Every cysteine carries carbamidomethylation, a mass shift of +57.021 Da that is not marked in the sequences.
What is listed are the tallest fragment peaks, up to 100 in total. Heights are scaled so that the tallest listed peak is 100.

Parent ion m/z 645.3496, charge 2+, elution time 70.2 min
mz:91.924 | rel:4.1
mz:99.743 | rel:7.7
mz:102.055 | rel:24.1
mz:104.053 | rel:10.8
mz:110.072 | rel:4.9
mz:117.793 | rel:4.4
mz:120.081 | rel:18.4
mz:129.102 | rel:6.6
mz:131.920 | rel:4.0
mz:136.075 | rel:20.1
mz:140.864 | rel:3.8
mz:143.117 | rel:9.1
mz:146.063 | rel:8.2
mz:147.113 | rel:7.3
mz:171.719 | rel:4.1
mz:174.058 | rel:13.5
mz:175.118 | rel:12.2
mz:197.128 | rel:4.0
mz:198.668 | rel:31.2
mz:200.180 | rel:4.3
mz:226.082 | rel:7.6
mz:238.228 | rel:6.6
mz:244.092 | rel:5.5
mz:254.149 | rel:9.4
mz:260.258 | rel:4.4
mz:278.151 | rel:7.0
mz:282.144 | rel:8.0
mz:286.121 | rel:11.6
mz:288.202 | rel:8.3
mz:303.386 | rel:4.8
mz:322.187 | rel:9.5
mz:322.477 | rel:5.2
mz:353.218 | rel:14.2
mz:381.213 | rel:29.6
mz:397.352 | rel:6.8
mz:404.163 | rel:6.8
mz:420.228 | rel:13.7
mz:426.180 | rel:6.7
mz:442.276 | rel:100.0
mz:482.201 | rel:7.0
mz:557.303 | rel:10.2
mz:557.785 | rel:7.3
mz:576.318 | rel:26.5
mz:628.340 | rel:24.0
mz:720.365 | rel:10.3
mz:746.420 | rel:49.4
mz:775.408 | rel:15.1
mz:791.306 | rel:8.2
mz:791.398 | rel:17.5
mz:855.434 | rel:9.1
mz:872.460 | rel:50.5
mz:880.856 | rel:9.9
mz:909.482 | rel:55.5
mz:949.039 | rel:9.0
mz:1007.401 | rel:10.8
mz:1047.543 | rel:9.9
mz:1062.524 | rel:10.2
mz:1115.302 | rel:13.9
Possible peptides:
#1 (pyro)-QAVVYGIGVAAMK: 99%
Modifications: cyclisation to pyroglutamate on the N-terminus | Molecular formula: C59H96N14O16S | Backbone bonds with an ion: 7 of 12 | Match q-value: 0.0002 | Neutral mass: 1288.685 Da
Peak labels:
| m/z | ion |
|---|---|
| 104.053 | immonium M |
| 129.102 | y1-H2O+ |
| 136.075 | immonium Y |
| 147.113 | y1+ |
| 254.149 | a3+ |
| 278.151 | y2+ |
| 282.144 | b3+ |
| 353.218 | a4+ |
| 381.213 | b4+ |
| 420.228 | y4+ |
| 576.318 | y6+ |
| 746.420 | y8+ |
| 909.482 | y9+ |

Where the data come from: Organism of origin: Schistosoma mansoni. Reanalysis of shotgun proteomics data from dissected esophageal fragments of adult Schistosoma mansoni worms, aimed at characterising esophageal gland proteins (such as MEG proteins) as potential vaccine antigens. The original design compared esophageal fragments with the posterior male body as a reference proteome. Experimental condition: material: esophageal fragment of adult worm; time: adult, 45 days after mouse infection. The proteins underwent trypsin digestion. The instrument used was Q Exactive HF.